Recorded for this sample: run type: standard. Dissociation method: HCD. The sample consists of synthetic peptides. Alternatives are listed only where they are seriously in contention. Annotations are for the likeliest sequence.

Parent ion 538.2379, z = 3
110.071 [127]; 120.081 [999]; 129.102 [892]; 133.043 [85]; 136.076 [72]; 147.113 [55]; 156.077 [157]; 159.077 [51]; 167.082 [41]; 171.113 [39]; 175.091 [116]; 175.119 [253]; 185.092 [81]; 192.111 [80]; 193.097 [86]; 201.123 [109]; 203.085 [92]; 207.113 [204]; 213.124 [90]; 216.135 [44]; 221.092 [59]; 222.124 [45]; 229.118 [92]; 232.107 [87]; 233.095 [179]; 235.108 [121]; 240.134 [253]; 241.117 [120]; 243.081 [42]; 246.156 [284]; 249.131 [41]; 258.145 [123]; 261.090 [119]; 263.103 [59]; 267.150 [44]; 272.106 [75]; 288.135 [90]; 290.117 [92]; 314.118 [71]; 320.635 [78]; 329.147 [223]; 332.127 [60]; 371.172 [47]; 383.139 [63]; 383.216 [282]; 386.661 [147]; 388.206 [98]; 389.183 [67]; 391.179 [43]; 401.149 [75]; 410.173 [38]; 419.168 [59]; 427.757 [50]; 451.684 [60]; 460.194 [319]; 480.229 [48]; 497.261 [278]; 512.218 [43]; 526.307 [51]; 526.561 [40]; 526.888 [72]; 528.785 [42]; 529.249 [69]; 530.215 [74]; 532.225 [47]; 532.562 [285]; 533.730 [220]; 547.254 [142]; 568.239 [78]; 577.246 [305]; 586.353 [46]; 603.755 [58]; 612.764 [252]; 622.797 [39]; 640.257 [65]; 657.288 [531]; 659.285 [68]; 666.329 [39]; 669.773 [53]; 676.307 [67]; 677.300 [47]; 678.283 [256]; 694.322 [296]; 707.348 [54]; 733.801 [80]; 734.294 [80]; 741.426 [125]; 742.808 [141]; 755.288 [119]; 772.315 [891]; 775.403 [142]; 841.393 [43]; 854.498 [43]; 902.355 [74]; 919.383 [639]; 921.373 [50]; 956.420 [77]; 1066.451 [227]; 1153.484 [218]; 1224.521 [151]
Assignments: 175.12 [y1], 246.16 [y2], 383.22 [y3], 192.11 [y3^2], 497.26 [y4], 249.13 [y4^2], 657.29 [y5], 329.15 [y5^2], 772.32 [y6], 386.66 [y6^2], 919.38 [y7], 460.19 [y7^2], 1066.45 [y8], 533.73 [y8^2], 1153.48 [y9], 577.25 [y9^2], 1224.52 [y10], 612.76 [y10^2], 678.28 [y11^2], 742.81 [y12^2], 258.15 [b2], 389.18 [b3], 547.25 [b5], 694.32 [b6], 841.39 [b7], 956.42 [b8], 480.23 [y4-NH3], 640.26 [y5-NH3], 320.64 [y5-NH3^2], 755.29 [y6-NH3], 902.36 [y7-NH3], 451.68 [y7-NH3^2], 568.24 [y9-H2O^2], 603.76 [y10-H2O^2], 669.77 [y11-NH3^2], 733.80 [y12-H2O^2], 734.29 [y12-NH3^2], 240.13 [b2-H2O], 241.12 [b2-NH3], 371.17 [b3-H2O], 529.25 [b5-H2O], 676.31 [b6-H2O], 677.30 [b6-NH3], 666.33 [a6], 532.56 [precursor-NH3^3], 159.08 [int(AS)], 175.09 [int(MA-CO)], 203.09 [int(MA)], 207.11 [int(SF-CO)], 233.10 [int(EM-CO)], 235.11 [int(SF)], 243.08 [int(EM-H2O)], 261.09 [int(EM)], 263.10 [int(FD)], 272.11 [int(MAS-H2O)], 290.12 [int(MAS)], 314.12 [int(EMA-H2O)], 332.13 [int(EMA)], 410.17 [int(FFD)], 110.07 [imm. H], 120.08 [imm. F], 133.04 [imm. C(cam)]
Assignment: KEMASFFDC[Carbamidomethyl]NHAR
P(correct): 0.99
Calculated monoisotopic mass: 1611.6922 Da
Matched intensity: 76%
Cleavages seen: 12 of 12
Neutral mass: 1611.692 Da
Order not shown by the fragments: none